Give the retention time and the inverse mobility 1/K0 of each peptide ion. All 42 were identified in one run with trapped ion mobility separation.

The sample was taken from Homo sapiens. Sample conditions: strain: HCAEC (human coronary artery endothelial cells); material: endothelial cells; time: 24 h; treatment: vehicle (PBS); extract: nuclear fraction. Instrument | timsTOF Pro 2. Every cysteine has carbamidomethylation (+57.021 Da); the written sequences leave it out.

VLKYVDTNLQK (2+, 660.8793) RT 15.7 min; 1/K0 = 0.979
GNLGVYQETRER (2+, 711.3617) RT 10.5 min; 1/K0 = 1.000
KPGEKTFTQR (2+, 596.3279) RT 6.8 min; 1/K0 = 0.912
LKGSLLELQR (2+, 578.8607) RT 19.9 min; 1/K0 = 0.912
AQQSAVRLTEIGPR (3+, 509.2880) RT 18.0 min; 1/K0 = 0.794
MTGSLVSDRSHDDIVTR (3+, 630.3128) RT 15.3 min; 1/K0 = 0.884
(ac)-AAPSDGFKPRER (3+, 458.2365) RT 11.1 min; 1/K0 = 0.783
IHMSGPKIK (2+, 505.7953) RT 8.8 min; 1/K0 = 0.861
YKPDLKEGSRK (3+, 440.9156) RT 7.0 min; 1/K0 = 0.776
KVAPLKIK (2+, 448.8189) RT 8.2 min; 1/K0 = 0.841
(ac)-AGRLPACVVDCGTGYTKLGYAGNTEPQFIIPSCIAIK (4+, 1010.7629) RT 48.2 min; 1/K0 = 1.157
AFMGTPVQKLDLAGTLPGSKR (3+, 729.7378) RT 34.4 min; 1/K0 = 0.992
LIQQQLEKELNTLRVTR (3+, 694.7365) RT 35.7 min; 1/K0 = 0.925
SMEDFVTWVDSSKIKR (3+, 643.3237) RT 36.2 min; 1/K0 = 0.849
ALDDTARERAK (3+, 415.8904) RT 7.3 min; 1/K0 = 0.730
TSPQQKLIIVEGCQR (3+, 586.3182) RT 18.4 min; 1/K0 = 0.854
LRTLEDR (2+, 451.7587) RT 8.0 min; 1/K0 = 0.819
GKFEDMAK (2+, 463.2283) RT 8.7 min; 1/K0 = 0.806
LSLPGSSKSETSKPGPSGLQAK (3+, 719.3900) RT 15.7 min; 1/K0 = 0.957
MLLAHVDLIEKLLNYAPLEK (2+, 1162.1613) RT 51.4 min; 1/K0 = 1.412
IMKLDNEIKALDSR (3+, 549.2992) RT 25.3 min; 1/K0 = 0.824
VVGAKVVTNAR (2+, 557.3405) RT 8.8 min; 1/K0 = 0.943
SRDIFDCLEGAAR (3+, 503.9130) RT 29.7 min; 1/K0 = 0.806
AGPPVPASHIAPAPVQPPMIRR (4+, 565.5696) RT 28.3 min; 1/K0 = 0.884
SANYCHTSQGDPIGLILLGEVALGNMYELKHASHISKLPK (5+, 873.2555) RT 48.9 min; 1/K0 = 1.089
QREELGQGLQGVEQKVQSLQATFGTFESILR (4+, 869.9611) RT 51.4 min; 1/K0 = 0.936
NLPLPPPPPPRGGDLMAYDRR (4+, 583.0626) RT 32.3 min; 1/K0 = 0.866
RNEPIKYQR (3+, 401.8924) RT 7.2 min; 1/K0 = 0.757
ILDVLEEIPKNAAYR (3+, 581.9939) RT 39.2 min; 1/K0 = 0.883
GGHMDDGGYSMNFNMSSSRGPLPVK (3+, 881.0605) RT 30.1 min; 1/K0 = 1.036
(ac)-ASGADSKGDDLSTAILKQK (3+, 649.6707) RT 23.3 min; 1/K0 = 0.967
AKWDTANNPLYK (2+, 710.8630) RT 17.8 min; 1/K0 = 0.987
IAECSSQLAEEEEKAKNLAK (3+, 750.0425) RT 21.0 min; 1/K0 = 1.003
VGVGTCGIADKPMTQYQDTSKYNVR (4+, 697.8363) RT 22.8 min; 1/K0 = 0.974
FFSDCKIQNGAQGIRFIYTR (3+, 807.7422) RT 33.4 min; 1/K0 = 1.032
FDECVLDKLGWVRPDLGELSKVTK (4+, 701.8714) RT 45.6 min; 1/K0 = 0.943
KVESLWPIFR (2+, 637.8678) RT 38.0 min; 1/K0 = 0.932
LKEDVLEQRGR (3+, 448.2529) RT 9.4 min; 1/K0 = 0.757
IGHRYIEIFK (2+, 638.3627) RT 17.9 min; 1/K0 = 0.969
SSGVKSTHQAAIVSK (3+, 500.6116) RT 7.2 min; 1/K0 = 0.834
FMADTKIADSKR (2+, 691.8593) RT 10.5 min; 1/K0 = 1.013
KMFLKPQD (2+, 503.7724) RT 10.9 min; 1/K0 = 0.882